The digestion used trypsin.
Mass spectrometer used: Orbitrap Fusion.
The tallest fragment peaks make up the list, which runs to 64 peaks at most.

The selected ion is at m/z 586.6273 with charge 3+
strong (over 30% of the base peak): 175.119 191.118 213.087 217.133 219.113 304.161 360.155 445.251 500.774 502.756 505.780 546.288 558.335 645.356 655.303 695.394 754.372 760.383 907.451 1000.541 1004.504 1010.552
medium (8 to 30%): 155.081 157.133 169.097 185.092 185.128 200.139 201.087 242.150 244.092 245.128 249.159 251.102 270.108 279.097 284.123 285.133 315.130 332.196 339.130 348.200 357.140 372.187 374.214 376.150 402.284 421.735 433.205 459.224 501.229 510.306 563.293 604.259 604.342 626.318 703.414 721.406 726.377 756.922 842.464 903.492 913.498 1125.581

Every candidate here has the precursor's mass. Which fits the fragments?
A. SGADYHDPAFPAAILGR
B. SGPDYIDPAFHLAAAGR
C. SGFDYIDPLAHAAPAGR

SGPDYIDPAFHLAAAGR (B). Matched b and y ions: 1 for A, 14 for B and 1 for C.

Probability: 99%
Explained peaks:
m/z 175.119: y1
m/z 374.214: y4
m/z 445.251: y5
m/z 558.335: y6
m/z 695.394: y7
m/z 348.200: y7++
m/z 842.464: y8
m/z 421.735: y8++
m/z 913.498: y9
m/z 1010.552: y10
m/z 505.780: y10++
m/z 1125.581: y11
m/z 563.293: y11++
m/z 357.140: b4
m/z 339.130: b4-H2O
m/z 270.108: GPD internal
m/z 284.123: DPA internal
m/z 376.150: PDY internal
m/z 604.259: PDYID internal
Probable co-eluting peptide: GAKDEPGVPFDVLEER/3 at m/z 586.63, with y2 304.161, b4 372.187, y3 433.205, b5 501.229, y4 546.288, y5 645.356, b7 655.303, b8 754.372, y6 760.383, y7 907.451, y8 1004.504